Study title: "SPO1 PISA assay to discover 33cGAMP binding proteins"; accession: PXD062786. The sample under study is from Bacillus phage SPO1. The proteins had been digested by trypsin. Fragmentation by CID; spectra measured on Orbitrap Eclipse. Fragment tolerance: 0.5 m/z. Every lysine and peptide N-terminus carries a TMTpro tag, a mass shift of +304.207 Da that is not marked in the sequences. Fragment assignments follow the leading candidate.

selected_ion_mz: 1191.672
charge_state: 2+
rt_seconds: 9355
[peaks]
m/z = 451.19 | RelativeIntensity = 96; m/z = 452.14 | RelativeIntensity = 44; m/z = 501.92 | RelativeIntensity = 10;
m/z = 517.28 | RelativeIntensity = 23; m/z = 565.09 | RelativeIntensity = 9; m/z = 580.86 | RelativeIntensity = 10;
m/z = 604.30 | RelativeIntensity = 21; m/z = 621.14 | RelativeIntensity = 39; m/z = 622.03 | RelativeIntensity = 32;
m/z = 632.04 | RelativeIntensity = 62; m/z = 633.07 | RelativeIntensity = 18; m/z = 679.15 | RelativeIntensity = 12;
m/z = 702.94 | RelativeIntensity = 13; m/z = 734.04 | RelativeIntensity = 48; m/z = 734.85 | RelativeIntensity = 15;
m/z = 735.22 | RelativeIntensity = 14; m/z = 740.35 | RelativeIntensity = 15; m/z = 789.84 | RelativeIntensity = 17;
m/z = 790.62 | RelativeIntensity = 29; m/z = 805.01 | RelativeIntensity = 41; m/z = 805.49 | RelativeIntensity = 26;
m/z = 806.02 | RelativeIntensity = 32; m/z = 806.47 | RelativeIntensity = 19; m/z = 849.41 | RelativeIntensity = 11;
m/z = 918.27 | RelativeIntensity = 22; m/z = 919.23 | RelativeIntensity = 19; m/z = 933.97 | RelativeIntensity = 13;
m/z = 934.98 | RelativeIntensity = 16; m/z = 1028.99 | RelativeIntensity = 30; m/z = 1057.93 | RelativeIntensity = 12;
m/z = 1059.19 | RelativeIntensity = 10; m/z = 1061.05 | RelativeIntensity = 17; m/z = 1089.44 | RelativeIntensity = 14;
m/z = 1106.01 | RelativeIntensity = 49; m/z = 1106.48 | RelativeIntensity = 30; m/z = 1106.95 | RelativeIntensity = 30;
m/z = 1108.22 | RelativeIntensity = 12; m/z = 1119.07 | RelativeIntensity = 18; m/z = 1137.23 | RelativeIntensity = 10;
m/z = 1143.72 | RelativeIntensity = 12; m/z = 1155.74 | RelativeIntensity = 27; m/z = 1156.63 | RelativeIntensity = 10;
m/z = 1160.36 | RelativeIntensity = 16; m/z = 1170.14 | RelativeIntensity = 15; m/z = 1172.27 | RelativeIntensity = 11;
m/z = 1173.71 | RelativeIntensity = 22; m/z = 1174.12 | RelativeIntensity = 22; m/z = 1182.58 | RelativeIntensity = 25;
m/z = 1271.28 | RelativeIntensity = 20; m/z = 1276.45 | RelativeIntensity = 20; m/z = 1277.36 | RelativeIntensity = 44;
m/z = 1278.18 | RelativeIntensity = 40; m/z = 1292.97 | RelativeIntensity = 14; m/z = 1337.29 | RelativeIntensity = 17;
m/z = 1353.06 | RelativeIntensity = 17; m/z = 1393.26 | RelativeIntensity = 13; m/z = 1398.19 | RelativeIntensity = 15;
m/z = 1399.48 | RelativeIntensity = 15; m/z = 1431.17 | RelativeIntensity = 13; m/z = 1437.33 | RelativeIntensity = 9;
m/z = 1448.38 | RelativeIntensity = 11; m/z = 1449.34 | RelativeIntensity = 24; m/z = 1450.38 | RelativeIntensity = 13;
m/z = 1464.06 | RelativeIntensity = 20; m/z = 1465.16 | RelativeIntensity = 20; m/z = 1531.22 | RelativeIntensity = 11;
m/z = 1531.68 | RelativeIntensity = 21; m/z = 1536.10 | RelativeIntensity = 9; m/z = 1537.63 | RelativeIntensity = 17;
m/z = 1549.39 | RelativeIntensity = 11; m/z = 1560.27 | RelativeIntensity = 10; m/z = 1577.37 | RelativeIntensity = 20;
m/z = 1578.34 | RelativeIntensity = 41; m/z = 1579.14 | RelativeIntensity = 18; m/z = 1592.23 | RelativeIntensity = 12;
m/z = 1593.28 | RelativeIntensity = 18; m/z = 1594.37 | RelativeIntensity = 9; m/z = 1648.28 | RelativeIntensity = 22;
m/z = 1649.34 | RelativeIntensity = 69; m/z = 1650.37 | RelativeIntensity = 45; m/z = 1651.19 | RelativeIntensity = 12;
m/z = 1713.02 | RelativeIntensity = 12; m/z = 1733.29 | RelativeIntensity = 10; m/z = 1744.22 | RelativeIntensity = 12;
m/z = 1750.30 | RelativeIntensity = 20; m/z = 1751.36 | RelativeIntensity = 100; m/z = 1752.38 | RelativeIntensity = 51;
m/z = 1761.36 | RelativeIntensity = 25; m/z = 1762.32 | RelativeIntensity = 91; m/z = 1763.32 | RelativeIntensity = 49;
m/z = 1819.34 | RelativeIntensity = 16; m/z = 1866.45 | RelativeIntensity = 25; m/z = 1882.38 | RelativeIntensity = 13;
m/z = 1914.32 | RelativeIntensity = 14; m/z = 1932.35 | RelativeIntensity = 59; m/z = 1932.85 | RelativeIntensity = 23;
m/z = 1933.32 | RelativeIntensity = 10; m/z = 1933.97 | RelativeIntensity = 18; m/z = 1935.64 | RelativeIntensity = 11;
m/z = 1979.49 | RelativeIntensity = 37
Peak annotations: y12 at 1536.10, y13 +G at 1593.28, y15 +SA at 1751.36, y16^2+ +D at 933.97, y17 +L at 1979.49, b5 at 790.62, b7 +GS at 934.98, b15 at 1762.32, b16 +G at 1819.34, b17 +I at 1932.35, y7-H2O at 1028.99, b15-H2O at 1744.22, b17-H2O at 1914.32, y13 isotope at 1594.37, y15 isotope at 1752.38, b15 isotope at 1763.32
ID: VLDSAGSGDTEQIALGIK
Match confidence: high
Formula: C91[13C]14H178N22[15N]4O35; Intensity explained: 23%; Cleavages seen: 9 of 17; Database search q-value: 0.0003; Measured neutral mass: 2381.329 Da; Residues whose order the peaks leave open: S4-A5, G8-L15